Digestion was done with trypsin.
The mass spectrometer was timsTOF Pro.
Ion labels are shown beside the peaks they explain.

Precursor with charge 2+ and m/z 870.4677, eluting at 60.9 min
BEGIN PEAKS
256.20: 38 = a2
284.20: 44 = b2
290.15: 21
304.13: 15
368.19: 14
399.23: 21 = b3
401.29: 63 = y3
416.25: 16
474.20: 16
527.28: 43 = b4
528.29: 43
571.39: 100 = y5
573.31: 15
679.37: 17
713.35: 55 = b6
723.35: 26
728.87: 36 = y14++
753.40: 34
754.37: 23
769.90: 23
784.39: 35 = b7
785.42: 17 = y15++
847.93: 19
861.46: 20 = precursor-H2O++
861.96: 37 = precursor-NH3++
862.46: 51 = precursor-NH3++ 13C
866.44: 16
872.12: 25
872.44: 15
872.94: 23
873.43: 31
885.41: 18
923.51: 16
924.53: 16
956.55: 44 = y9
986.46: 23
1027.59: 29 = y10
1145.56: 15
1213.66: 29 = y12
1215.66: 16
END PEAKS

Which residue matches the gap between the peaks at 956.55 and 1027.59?
A residue mass of 71.04, that of alanine (A), matches the observed gap of 71.04.

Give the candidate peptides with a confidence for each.
- [Carbamidomethyl]-LLDQGEAGDNVGLLLR (confidence 0.90)

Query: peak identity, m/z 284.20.
The ion at m/z 284.20 is b2, corresponding to the first 2 residues (LL), charge 1+.

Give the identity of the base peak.
Peak at m/z 571.39, assigned y5: the last 5 residues (GLLLR), charge 1+.